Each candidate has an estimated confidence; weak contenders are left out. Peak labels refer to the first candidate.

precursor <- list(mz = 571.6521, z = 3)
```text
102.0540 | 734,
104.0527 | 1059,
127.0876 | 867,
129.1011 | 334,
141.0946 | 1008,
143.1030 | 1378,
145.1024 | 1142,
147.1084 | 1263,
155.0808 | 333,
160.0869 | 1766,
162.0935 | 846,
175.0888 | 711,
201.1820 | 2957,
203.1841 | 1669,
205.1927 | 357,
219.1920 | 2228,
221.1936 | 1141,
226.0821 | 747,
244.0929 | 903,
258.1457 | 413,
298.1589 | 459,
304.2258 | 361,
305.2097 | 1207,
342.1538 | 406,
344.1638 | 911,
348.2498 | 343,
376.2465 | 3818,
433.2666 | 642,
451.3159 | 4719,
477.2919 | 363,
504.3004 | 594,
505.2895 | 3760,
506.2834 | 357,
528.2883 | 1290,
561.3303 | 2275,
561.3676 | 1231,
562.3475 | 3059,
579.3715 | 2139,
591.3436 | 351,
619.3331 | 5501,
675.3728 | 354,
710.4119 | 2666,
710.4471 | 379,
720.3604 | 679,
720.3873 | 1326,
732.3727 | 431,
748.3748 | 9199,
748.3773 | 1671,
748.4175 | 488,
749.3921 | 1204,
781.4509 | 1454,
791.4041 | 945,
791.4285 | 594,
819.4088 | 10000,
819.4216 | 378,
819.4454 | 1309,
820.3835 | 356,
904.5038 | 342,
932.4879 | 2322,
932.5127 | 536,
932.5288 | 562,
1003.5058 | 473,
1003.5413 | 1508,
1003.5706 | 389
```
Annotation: {"451.3159": "y1", "579.3715": "y2", "710.4119": "y3", "781.4509": "y4", "376.2465": "b1", "505.2895": "b2", "619.3331": "b3", "748.3773": "b4", "819.4088": "b5", "932.4879": "b6", "1003.5413": "b7", "562.3475": "y2-NH3", "348.2498": "a1", "477.2919": "a2", "591.3436": "a3", "904.5038": "a6", "226.0821": "EN-H2O internal", "244.0929": "EN internal", "102.0540": "Imm-E", "104.0527": "Imm-M", "305.2097": "intact tag"}
Candidate: (+304.21)-AENEALAMQK(+304.21)
Estimated probability: 99%
Modified residues: an iTRAQ 8-plex tag on the N-terminus and an iTRAQ 8-plex tag on K10; Theoretical neutral mass: 1711.9388 Da; Precursor mass error: -2.5 ppm; Intensity explained: 51%; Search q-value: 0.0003; Protein: B-cell receptor-associated protein 31 (Bcap31, Q61335); Position in protein: 204-213; Species: Mus musculus

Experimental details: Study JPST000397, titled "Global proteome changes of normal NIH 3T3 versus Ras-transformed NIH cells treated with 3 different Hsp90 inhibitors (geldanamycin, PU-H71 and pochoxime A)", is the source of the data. Species of origin: Mus musculus. Sample conditions: material: cultured fibroblast cells; time: 24 h treatment; medium: DMEM with 10% fetal bovine serum; mixed in run: normal NIH-3T3 and Ras-transformed NIH-3T3 cells treated with vehicle (DMSO), geldanamycin, PU-H71 or pochoxime A. Digest: trypsin. The instrument used was TripleTOF 5600.